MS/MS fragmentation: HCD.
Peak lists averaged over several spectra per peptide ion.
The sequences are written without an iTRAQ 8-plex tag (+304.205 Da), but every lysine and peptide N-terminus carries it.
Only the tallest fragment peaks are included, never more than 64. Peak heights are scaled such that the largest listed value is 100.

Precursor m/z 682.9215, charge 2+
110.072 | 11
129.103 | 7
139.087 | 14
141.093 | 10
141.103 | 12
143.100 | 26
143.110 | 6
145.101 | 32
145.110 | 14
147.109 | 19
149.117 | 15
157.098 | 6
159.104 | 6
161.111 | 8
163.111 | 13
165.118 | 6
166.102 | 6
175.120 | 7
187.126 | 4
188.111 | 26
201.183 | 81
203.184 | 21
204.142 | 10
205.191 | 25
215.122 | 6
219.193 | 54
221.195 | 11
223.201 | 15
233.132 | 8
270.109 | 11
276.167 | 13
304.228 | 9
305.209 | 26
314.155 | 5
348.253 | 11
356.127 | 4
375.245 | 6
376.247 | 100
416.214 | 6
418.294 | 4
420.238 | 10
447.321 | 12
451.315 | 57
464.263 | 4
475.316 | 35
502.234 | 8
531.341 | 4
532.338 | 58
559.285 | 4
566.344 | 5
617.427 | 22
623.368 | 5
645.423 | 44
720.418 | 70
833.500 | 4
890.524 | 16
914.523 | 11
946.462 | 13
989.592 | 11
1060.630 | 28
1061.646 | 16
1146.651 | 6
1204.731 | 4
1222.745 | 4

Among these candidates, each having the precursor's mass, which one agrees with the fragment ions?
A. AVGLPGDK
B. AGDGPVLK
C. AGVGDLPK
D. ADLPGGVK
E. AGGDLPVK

A, which is AVGLPGDK. b and y ions matched in the spectrum: 12 for A, 4 for B, 6 for C, 4 for D and 4 for E.

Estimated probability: 99%
Fragment matches:
270.109 → internal-PGD
305.209 → whole tag
348.253 → a1
376.247 → b1
447.321 → a2
451.315 → y1
475.316 → b2
532.338 → b3
566.344 → y2
617.427 → a4
623.368 → y3
645.423 → b4
720.418 → y4
833.500 → y5
890.524 → y6
914.523 → b7
989.592 → y7